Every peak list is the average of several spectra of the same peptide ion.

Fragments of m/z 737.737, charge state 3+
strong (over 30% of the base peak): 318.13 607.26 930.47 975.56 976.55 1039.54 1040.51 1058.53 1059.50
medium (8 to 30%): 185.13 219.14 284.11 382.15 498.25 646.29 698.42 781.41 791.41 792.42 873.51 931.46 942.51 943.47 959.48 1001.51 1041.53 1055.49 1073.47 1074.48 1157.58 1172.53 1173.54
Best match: EHGGLLPSPANVPPM(+15.99)LSIPLR (0.90)
Elemental formula: C99H163N27O28S
Calculated monoisotopic mass: 2210.1882 Da
Explained intensity: 45%
Stretches of unproven order: E1-L6, P7-S8, P9-A10, P14-M15, L16-S17, I18-R21
Matched peaks: [(498.25, "y4"), (607.26, "b6"), (698.42, "y6"), (791.41, "b8"), (792.42, "b8 M+1"), (942.51, "y8"), (943.47, "y8 M+1"), (959.48, "b10"), (1039.54, "y9"), (1040.51, "y9 M+1"), (1055.49, "b11-H2O"), (1073.47, "b11"), (1074.48, "b11 M+1"), (1172.53, "b12"), (1173.54, "b12 M+1")]

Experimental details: The sample is from Zea mays. Fragmentation by HCD. MS2 resolution: low (0.5 m/z tolerance).